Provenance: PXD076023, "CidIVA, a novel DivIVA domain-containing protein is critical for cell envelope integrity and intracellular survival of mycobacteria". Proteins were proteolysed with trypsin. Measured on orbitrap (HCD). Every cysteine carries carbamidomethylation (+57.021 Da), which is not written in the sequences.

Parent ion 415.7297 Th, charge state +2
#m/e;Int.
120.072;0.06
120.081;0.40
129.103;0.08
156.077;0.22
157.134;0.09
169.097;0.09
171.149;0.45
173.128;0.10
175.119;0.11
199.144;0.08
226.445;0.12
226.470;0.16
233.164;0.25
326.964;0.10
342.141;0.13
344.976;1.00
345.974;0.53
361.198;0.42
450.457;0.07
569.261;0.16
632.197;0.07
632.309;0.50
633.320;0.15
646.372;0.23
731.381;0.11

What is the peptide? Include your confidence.
VVGVDWR (prob. 0.95)

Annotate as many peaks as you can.
171.15 [a_2] | 175.12 [y_1] | 199.14 [b_2] | 361.20 [y_2] | 632.31 [y_5] | 731.38 [y_6]

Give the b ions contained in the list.
b2.

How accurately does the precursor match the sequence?
By calculation the m/z is 415.7296, which means an error of +0.3 ppm.

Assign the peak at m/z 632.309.
m/z 632.309 is labelled y_5, which refers to the last 5 residues (GVDWR), charge 1+.